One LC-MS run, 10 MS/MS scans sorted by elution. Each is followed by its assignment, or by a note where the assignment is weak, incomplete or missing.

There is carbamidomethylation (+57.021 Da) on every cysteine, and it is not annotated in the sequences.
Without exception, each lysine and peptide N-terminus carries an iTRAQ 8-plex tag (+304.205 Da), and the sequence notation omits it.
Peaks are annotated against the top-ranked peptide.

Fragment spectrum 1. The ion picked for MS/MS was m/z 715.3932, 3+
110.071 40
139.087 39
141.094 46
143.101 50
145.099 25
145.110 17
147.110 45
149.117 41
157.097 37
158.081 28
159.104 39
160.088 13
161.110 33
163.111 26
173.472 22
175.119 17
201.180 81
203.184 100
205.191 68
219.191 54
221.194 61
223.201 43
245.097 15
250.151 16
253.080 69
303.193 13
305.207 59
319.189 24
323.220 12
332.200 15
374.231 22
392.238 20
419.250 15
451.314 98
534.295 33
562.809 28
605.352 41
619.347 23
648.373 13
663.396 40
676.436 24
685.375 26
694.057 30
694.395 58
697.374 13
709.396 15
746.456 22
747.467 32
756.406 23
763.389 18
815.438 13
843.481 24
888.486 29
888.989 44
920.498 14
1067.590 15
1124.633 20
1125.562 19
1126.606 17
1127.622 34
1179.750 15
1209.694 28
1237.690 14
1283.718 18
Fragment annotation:
y1: 451.314
y3: 663.396
y3^2: 332.200
b1: 392.238
b7: 1067.590
b7^2: 534.295
b8^2: 562.809
b9: 1237.690
b9^2: 619.347
y5-CH4SO: 843.481
b5-H2O^2: 419.250
a9: 1209.694
prec-CH4SO^3: 694.057
prec-H2O^3: 709.396
immonium H: 110.071
prec-CH4SO^3 13C: 694.395
Sequence: SHLGRPDGIPM[+15.9949]PDK 50%; alternatively SHLGRPDGIP[+15.9949]MPDK 5%
Localization is not certain.
Observed mass: 2143.158 Da

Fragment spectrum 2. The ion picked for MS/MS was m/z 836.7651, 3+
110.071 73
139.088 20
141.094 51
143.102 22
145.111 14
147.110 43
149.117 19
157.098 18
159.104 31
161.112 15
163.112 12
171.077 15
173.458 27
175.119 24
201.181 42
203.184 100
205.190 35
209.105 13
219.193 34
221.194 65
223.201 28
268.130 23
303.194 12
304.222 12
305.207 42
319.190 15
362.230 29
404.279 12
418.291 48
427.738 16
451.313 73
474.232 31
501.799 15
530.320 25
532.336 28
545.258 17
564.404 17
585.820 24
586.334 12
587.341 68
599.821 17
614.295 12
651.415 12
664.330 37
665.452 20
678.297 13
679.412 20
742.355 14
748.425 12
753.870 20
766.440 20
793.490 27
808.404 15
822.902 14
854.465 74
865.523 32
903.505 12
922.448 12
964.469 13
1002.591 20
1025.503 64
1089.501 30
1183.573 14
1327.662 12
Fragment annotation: none
Sequence: unidentified
Observed mass: 2507.273 Da

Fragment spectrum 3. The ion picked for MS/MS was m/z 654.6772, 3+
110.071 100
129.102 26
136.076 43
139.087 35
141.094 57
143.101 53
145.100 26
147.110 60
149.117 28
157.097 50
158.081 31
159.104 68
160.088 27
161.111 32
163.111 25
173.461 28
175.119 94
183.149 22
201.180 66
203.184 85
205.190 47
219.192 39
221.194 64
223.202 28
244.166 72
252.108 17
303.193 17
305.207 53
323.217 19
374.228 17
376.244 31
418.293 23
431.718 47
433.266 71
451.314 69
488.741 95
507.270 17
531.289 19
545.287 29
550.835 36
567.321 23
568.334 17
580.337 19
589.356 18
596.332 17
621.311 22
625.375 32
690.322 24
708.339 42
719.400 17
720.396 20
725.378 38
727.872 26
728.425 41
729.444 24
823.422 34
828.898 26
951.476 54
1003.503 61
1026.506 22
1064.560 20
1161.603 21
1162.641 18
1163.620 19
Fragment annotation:
y1: 175.119
y13^2: 727.872
b2: 507.270
b4: 621.311
b5: 708.339
y8-NH3: 1026.506
immonium Y: 136.076
Sequence: SDGGSPITGYYVERR as its M+1 isotope 60%
Observed mass: 1961.010 Da (M+1 peak)

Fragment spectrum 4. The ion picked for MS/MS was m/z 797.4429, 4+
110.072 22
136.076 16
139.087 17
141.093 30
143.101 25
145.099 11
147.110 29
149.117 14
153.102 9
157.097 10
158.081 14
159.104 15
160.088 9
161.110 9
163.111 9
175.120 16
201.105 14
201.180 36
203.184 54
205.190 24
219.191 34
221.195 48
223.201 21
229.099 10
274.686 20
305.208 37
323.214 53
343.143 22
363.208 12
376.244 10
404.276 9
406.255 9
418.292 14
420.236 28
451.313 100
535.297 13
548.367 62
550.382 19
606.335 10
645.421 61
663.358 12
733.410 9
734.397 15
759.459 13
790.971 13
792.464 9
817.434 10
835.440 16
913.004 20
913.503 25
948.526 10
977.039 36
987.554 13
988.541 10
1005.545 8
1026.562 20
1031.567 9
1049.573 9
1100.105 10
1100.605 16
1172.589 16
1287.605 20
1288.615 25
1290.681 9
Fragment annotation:
y1: 451.313
y2: 548.367
y2^2: 274.686
y3: 645.421
y3^2: 323.214
y4: 759.459
y6: 987.554
b1: 406.255
b2: 535.297
b3: 606.335
b4: 663.358
b5: 734.397
b6: 835.440
b7: 948.526
b8: 1049.573
b10^2: 790.971
b12^2: 913.004
b13^2: 977.039
b14^2: 1026.562
b15^2: 1100.105
b6-H2O: 817.434
b8-H2O: 1031.567
int. PM-CO: 201.105
int. PM: 229.099
int. PMN: 343.143
whole tag: 305.208
b12^2 13C: 913.503
b15^2 13C: 1100.605
Sequence: TEAGATLTVKEDQVFPMNPPK as its M+1 isotope 99%
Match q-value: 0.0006
Observed mass: 3185.742 Da (M+1 peak)
Order taken from the database: V9-K10, E11-D12, P16-M17

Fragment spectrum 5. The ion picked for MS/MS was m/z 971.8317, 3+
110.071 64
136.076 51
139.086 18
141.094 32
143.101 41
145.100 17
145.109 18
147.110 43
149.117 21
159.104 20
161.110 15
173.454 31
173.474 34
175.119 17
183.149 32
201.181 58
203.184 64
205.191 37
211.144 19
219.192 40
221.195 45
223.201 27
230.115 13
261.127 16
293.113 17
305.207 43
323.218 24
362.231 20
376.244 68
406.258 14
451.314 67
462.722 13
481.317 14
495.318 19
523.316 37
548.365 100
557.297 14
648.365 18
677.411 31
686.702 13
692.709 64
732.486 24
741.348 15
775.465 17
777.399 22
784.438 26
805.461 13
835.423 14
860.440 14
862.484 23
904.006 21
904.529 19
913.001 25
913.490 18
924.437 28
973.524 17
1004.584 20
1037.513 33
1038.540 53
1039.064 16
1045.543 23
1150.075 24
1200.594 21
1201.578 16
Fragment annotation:
y1: 451.314
y2: 548.365
y3: 677.411
y4: 805.461
y5: 904.529
b3: 648.365
b4: 777.399
b5: 924.437
b6: 1037.513
b7: 1200.594
b5-CH4SO: 860.440
b6-CH4SO: 973.524
immonium Y: 136.076
Sequence: SQQEM[+15.9949]LYQTQMTAFVQEPK as its M+2 isotope 95%
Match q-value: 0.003
Observed mass: 2912.473 Da (M+2 peak)
Order taken from the database: S1-Q3, Q8-F14

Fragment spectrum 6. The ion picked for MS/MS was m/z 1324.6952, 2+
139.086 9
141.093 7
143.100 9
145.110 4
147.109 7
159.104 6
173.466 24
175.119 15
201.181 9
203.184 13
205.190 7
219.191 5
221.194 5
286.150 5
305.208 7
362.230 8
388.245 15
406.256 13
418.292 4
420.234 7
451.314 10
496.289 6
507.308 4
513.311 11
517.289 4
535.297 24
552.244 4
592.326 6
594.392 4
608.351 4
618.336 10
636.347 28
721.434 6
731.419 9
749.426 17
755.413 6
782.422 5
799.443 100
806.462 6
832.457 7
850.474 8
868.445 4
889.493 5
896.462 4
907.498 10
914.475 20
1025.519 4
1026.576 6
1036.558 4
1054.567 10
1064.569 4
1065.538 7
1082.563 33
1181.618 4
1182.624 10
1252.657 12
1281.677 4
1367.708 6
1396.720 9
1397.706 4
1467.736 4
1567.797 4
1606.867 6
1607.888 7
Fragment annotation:
y1: 175.119
y4: 513.311
y7: 799.443
y8: 914.475
y10: 1082.563
y11: 1181.618
y12: 1252.657
y13: 1367.708
b1: 406.256
b2: 535.297
b3: 636.347
b4: 749.426
b5: 850.474
b6: 907.498
b7: 1054.567
b8: 1182.624
b9: 1281.677
b10: 1396.720
b11: 1467.736
y2-NH3: 286.150
y4-NH3: 496.289
y7-NH3: 782.422
y8-H2O: 896.462
y10-H2O: 1064.569
y10-NH3: 1065.538
b2-H2O: 517.289
b3-H2O: 618.336
b4-H2O: 731.419
b5-H2O: 832.457
b6-H2O: 889.493
b7-H2O: 1036.558
a2: 507.308
a3: 608.351
a4: 721.434
a7: 1026.576
whole tag: 305.208
Sequence: TETITGFQVDAVPAN[+0.9840]GQTPIQR 98%
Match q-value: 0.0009
Observed mass: 2647.376 Da
Order taken from the database: P13-A14, G16-T18, P19-Q21

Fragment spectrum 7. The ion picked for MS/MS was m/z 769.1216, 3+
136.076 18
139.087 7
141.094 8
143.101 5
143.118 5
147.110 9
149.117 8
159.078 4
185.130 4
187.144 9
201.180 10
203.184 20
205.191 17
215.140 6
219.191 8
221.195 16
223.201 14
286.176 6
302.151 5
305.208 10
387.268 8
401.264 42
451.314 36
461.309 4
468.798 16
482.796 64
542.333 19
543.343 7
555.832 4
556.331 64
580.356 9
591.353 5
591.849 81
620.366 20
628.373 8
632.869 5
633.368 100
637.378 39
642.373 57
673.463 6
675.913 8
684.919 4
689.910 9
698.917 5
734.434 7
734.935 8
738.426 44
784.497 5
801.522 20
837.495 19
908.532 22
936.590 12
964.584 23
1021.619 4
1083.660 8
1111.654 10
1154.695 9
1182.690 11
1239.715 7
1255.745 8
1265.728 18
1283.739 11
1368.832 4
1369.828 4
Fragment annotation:
y1: 451.314
y2: 580.356
y3: 637.378
y4: 738.426
y5: 837.495
y6: 908.532
y7: 1021.619
b1: 461.309
b3: 673.463
b4: 801.522
b4^2: 401.264
b5: 964.584
b5^2: 482.796
b6: 1111.654
b6^2: 556.331
b7: 1182.690
b7^2: 591.849
b8: 1283.739
b8^2: 642.373
b9^2: 698.917
b10^2: 734.434
b4-NH3: 784.497
b8-H2O: 1265.728
b8-H2O^2: 633.368
b9-H2O^2: 689.910
a5: 936.590
a6: 1083.660
a7: 1154.695
a8: 1255.745
int. TG: 159.078
int. IA: 185.130
int. TI-CO: 187.144
int. TI: 215.140
int. ATI: 286.176
immonium Y: 136.076
b10^2 13C: 734.935
Sequence: RVIQYFATIAVTGEK as its M+1 isotope 99%
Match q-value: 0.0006
Observed mass: 2304.343 Da (M+1 peak)
Order taken from the database: V2-I3

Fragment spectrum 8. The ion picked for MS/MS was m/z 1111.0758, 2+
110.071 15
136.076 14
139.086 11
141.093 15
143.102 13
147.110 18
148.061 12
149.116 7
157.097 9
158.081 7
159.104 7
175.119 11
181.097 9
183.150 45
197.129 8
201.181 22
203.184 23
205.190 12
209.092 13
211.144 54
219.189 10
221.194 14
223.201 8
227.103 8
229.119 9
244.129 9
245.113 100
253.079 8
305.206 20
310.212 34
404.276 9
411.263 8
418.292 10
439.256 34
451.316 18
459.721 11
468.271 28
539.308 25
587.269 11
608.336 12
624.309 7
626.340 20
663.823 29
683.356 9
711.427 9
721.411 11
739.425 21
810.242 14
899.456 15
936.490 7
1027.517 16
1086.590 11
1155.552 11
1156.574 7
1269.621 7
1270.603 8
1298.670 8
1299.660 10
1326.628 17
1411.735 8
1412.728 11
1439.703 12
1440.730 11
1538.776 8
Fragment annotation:
y1: 148.061
y2: 245.113
y6: 683.356
b1: 468.271
b2: 539.308
b3: 626.340
b4: 739.425
b5: 899.456
b6: 1027.517
b7: 1155.552
b8: 1269.621
b9: 1326.628
b10: 1439.703
b11: 1538.776
y2-H2O: 227.103
b3-H2O: 608.336
b4-H2O: 721.411
a4: 711.427
int. IVP: 310.212
immonium Y: 136.076
Sequence: YASICQQNGIVPIVEPE 85%; alternatively YASICQQNGLVPIVEPE 15%
These differ only by I and L, which have the same mass.
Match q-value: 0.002
Observed mass: 2220.137 Da
Order taken from the database: P12-E15

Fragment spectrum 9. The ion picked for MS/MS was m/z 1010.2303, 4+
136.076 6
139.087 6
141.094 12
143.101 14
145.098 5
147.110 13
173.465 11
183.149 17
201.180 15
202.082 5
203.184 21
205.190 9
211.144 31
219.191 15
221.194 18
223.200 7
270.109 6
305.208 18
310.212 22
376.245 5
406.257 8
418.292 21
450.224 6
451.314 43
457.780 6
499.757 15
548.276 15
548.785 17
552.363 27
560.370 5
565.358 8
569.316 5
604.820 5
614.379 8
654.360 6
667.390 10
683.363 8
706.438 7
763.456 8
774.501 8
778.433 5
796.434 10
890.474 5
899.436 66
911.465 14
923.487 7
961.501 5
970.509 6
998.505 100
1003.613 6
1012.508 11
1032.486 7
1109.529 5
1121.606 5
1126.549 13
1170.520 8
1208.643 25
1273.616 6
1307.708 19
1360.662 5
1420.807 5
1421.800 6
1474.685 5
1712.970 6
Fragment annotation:
y1: 451.314
y2: 552.363
y4: 706.438
y5: 763.456
y6: 923.487
b1: 418.292
b2: 565.358
b18^2: 1170.520
immonium Y: 136.076
Sequence: LFPDGLDQTDMHGDSEYNIMFGPDICGPGTK as its M+2 isotope 90%
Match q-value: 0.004
From protein: Calreticulin (CALR, P28491)
Observed mass: 4036.892 Da (M+2 peak)
Order taken from the database: P3-N18, I19-I25, P28-G29

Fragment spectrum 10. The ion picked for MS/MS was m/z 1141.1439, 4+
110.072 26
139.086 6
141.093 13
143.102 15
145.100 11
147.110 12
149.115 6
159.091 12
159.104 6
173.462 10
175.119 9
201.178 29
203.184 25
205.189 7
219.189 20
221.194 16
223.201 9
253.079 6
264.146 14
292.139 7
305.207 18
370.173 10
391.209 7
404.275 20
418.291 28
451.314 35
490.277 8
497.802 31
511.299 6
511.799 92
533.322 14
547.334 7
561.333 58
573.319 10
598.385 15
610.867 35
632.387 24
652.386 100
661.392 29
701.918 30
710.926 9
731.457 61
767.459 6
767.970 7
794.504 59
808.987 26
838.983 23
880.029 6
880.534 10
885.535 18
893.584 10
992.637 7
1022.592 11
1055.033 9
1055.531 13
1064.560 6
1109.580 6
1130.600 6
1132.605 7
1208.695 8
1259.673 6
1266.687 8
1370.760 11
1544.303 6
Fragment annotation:
y1: 451.314
y2: 598.385
y4: 794.504
y5: 893.584
y6: 992.637
y23^2: 1370.760
b1: 404.275
b2: 533.322
b3: 632.387
b4: 731.457
b6: 885.535
b7: 1022.592
b7^2: 511.799
b8^2: 561.333
b9^2: 610.867
b10^2: 661.392
b11^2: 710.926
b12^2: 767.459
b10-H2O^2: 652.386
b11-H2O^2: 701.918
b13-H2O^2: 808.987
int. PGH: 292.139
int. PGTN: 370.173
int. VPGH: 391.209
int. PGHVV: 490.277
immonium H: 110.072
immonium W: 159.091
Sequence: VEVVPGHVVTVLTWPGTNPTLSSILLNSHTDVVPVFK as its M+1 isotope 85%
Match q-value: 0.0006
Observed mass: 4560.546 Da (M+1 peak)
Order taken from the database: P5-G6, T13-W14, P15-D31, P34-V35

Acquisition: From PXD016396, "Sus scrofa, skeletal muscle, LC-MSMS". The sample was prepared from Sus scrofa domesticus. Sample details: run type: fraction series; strain: Duroc x Landrace x Large White crossbred; material: longissimus dorsi skeletal muscle; multiplexed diets: control (1.31% lysine), lysine deficiency (0.83% lysine), lysine rescue, pooled reference; fraction: 14. Protein digestion was performed with trypsin. Setup: Orbitrap Fusion, HCD.